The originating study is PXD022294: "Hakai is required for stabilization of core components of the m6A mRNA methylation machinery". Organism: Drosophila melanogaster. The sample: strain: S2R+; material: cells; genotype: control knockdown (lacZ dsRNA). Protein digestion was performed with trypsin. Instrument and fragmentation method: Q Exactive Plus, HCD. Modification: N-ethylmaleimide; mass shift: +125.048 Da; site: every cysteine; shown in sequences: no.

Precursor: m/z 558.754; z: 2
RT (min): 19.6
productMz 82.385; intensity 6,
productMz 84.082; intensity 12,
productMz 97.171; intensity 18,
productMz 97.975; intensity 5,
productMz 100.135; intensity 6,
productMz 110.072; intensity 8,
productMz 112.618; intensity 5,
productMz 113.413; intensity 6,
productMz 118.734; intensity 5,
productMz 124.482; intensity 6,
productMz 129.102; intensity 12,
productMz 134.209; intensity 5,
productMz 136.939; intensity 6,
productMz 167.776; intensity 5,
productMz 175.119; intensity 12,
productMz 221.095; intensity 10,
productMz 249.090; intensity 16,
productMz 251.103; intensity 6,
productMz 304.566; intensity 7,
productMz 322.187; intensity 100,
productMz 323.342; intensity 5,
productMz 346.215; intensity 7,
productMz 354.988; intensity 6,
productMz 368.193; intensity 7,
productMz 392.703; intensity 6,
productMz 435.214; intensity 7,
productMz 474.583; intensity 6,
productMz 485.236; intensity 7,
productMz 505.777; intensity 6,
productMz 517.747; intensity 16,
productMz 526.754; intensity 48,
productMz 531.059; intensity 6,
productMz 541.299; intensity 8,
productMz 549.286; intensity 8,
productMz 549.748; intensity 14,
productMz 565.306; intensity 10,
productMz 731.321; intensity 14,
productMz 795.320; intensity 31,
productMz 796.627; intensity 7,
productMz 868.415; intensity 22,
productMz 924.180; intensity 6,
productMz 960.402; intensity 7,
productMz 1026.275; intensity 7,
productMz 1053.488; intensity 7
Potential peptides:
1. M[Oxidation]TSTDKDFR - 99%
PTMs: oxidation on M1; Cleavages seen: 5 of 8; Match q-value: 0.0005; Source protein: Cullin-associated NEDD8-dissociated protein 1 (Cand1, Q9VKY2); Location: 16-24; Protein's organism: Drosophila melanogaster; Order taken from the database: S3-D5, K6-D7
Annotation: 84.082 -> K-NH3 immonium; 175.119 -> y1; 221.095 -> a2; 249.090 -> b2; 322.187 -> y2; 485.236 -> y8^2; 526.754 -> precursor-CH4SO^2; 549.748 -> precursor-H2O^2; 565.306 -> y4; 731.321 -> b7-CH4SO; 795.320 -> b7; 868.415 -> y7